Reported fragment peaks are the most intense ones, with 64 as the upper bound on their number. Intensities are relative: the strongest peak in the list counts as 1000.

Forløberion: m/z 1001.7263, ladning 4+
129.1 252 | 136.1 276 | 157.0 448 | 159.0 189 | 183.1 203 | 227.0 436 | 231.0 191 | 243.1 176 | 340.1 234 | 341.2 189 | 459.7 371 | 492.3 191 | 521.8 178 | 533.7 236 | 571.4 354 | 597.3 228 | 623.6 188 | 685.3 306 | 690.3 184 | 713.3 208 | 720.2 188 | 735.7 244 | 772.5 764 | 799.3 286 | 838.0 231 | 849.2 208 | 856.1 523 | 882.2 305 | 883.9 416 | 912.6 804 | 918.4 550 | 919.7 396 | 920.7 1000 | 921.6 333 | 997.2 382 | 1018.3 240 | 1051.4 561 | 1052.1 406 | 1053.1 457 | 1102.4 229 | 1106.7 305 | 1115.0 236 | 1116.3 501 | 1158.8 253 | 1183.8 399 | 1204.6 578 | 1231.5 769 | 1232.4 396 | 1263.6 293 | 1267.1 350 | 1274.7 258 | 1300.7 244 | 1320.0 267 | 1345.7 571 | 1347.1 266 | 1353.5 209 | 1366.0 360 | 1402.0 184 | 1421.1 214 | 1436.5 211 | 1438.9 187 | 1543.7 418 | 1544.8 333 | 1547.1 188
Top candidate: DSGRSRGSDPPAADVEIEYVTEEPEIYEPNFIFFK
Probability correct: 90%
Could also be: nothing close
Modified residues: none
Calculated mass: 4002.8800 Da
Precursor mass error: -1.0 ppm
Bonds covered: 10 of 34
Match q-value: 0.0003
Protein: Splicing factor 3B subunit 2 (Sf3b2, Q3UJB0)
Residues: 336-370
Organism: Mus musculus
Precursor neutral mass: 4002.876 Da
Labelled peaks:
920.7 b18 2+
912.6 y7
1231.5 b23 2+
1204.6 y9
1051.4 b20 2+
918.4 b9
856.1 b17 2+
1543.7 y12 or y26 2+
997.2 p-H2O 4+
459.7 b9 2+
571.4 b17 3+
685.3 b14 2+
799.3 b16 2+
136.1 immonium Y
129.1 y1-H2O
1300.7 y10-NH3
1102.4 b21 2+
1547.1 b28 2+

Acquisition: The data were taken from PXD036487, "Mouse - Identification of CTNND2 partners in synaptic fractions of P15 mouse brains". organism=Mus musculus. The study seeks binding partners of the synaptic protein CTNND2 (delta-catenin) in developing synapses. Synaptic membrane fractions from postnatal day 15 mouse brains were immunoprecipitated with an anti-CTNND2 antibody or control rabbit IgG, and the bound proteins were identified by LC-MS/MS. Sample conditions: strain: Swiss; material: brain synaptic membrane fraction; time: postnatal day 15. Digest: trypsin. Fragmentation: HCD; instrument: Orbitrap Fusion. Fragments were measured at unit resolution, so match them within 0.5 m/z.